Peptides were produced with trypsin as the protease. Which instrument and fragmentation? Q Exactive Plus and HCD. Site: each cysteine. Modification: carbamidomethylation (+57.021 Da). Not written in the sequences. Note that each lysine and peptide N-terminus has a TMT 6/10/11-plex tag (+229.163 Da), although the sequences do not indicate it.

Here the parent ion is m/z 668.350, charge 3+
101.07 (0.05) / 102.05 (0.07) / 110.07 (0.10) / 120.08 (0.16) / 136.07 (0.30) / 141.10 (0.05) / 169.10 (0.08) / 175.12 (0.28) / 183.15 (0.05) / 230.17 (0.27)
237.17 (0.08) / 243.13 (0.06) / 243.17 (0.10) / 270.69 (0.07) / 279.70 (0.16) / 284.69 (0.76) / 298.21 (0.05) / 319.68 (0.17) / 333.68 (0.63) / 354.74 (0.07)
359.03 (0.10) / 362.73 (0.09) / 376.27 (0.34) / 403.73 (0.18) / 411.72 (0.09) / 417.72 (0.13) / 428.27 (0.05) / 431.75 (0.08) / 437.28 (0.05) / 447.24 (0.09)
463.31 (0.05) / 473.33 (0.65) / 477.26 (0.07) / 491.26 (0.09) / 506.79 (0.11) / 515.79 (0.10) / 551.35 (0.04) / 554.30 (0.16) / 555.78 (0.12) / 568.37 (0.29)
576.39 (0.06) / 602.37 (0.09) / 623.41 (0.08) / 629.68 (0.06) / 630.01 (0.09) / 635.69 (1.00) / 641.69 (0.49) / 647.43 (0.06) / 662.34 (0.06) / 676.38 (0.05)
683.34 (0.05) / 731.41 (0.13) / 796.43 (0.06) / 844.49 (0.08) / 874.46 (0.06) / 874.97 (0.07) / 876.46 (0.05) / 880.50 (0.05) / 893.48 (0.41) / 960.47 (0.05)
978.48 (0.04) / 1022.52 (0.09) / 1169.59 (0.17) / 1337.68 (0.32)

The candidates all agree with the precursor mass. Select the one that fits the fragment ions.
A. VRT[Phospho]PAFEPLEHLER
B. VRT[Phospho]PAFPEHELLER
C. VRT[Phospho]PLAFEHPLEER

Answer A: VRT[Phospho]PAFEPLEHLER.

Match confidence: 99%
Labelled peaks: Imm-E at 102.05; Imm-H at 110.07; Imm-F at 120.08; internal PA-CO at 141.10; internal PA at 169.10; y1 at 175.12; intact tag at 230.17; internal LE at 243.13; b2++ at 243.17; b3-H3PO4++ at 284.69; b3++ at 333.68; b5++ at 417.72; y7++ at 447.24; b6++ at 491.26; b7-H3PO4++ at 506.79; y4 at 554.30; b7++ at 555.78; b3-H3PO4 at 568.37; prec-H3PO4+++ at 635.69; prec-H2O+++ at 662.34; b10-H3PO4++ at 676.38; y5 at 683.34; y6 at 796.43; y7 at 893.48; y8 at 1022.52; y9 at 1169.59; y11 at 1337.68